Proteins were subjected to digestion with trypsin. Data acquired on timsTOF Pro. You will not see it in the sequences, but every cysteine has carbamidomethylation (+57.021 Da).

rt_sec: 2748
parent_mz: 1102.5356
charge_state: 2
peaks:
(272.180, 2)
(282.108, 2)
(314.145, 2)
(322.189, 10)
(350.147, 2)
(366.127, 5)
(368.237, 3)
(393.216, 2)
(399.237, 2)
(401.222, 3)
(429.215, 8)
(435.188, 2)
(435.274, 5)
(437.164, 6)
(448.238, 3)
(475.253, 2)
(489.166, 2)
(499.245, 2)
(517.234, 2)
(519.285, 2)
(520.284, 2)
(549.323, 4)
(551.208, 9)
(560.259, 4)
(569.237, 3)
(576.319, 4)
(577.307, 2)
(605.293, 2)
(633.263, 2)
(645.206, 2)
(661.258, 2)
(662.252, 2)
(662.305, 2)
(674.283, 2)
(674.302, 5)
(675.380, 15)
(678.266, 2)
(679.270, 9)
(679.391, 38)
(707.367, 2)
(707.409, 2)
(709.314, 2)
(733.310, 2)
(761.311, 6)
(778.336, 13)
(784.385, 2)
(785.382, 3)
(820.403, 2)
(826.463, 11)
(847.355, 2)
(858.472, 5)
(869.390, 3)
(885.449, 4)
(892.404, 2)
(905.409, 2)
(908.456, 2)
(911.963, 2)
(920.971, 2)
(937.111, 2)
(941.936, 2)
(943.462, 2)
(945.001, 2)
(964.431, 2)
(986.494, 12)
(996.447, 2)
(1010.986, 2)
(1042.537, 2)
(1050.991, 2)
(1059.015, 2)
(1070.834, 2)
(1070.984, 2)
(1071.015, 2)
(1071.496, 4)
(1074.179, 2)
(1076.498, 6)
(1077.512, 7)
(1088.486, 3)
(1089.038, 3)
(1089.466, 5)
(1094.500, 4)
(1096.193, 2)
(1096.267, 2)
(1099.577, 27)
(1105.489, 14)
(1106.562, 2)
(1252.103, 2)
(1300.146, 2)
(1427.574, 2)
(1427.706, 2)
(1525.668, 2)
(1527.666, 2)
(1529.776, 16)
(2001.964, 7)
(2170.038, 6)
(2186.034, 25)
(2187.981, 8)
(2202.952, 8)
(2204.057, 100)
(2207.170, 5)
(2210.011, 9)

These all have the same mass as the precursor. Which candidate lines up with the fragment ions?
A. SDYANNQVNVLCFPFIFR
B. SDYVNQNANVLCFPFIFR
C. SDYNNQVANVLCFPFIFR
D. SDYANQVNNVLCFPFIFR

Final answer: D, SDYANQVNNVLCFPFIFR. Matching b and y ions: 13 for A, 11 for B, 11 for C and 15 for D.

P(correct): 99%
Fragment matches:
314.15  ANQ internal
322.19  y2
366.13  b3
435.27  y3
437.16  b4
551.21  b5
661.26  b6-H2O
662.25  b6-NH3
679.27  b6
679.39  y5
761.31  b7-NH3
778.34  b7
826.46  y6
986.49  y7
1059.02  y17^2
1088.49  b10-NH3
1099.58  y8
1105.49  b10
1525.67  b13
2001.96  y16
2204.06  prec